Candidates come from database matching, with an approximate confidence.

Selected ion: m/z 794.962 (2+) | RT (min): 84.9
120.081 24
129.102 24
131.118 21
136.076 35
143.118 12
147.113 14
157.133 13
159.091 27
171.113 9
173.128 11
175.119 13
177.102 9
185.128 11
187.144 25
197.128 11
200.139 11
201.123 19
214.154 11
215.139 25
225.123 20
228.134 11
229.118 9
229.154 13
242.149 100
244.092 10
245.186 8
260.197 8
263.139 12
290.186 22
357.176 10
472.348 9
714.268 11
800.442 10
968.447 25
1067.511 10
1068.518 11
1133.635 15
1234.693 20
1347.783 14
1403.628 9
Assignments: 129.102 is y(1)-H2O; 147.113 is y(1); 214.154 is a(2); 225.123 is b(2)-NH3; 242.149 is b(2); 260.197 is y(2); 472.348 is y(4); 1133.635 is y(11); 1234.693 is y(12)
Match: IQITGTDTSTVIVIK (prob. 0.90)
Chemical formula: C70H125N17O24 | Matched intensity: 32% | Bonds covered: 6 of 14 | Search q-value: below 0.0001 | From protein: Titin isoform X1 (ttn.1, A0AC58GHJ4) | Location: 20179-20193 | Taxon: Danio rerio | Observed mass: 1587.909 Da | Residues whose order the peaks leave open: I1-Q2, G5-V11, I12-V13

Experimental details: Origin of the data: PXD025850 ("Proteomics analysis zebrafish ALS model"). Sampled organism(s): Danio rerio. Sample conditions: material: whole larvae; time: 6 days post fertilization. The sample was digested using trypsin. Instrument of acquisition: Q Exactive.